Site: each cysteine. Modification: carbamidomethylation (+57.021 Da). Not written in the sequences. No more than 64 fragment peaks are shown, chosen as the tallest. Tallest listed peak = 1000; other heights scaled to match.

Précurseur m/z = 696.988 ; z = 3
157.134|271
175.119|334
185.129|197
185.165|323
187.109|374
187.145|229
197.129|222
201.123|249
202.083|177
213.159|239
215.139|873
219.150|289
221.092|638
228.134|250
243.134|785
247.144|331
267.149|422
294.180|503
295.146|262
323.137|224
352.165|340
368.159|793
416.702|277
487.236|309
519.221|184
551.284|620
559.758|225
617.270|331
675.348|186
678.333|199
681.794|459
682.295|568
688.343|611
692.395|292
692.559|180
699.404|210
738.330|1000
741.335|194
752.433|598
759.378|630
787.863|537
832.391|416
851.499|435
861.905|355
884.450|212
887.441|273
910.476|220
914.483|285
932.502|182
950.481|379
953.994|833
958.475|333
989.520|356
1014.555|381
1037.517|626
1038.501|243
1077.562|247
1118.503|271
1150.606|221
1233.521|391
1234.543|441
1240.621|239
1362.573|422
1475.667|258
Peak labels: 221.092 (b2), 294.180 (y2), 352.165 (int. GFF), 368.159 (b3), 551.284 (y5), 559.758 (y10^2), 617.270 (y11^2), 681.794 (y12^2), 682.295 (y12^2 M+1), 688.343 (y6), 738.330 (y13^2), 759.378 (y7), 787.863 (y14^2), 887.441 (y8), 958.475 (y9), 1118.503 (y10), 1233.521 (y11), 1362.573 (y12), 1475.667 (y13)
First choice: YGFFVLEDCAQAHGAEFK
Match probability: 99%
Could also be: -
Mods: only the fixed ones
Calculated monoisotopic mass: 2087.9411 Da
Explained intensity: 38%
Bond coverage: 13 of 17
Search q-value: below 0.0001
Stretches of unproven order: Y1-G2, G14-E16, F17-K18
Probable second peptide in the scan: ELLSEEGVEFLK, charge 2, m/z 696.87; its peaks: 243.134 (b2), 692.395 (y6), 950.481 (y8), 1037.517 (y9), 1150.606 (y10)

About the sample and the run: Sample: Aquifex aeolicus. Conditions of this sample: strain: VF5; material: cells; medium: SME mineral medium with H2/CO2 and thiosulfate; time: late exponential phase; extract: soluble fraction. enzyme=trypsin. Data were collected with HCD fragmentation on Q Exactive.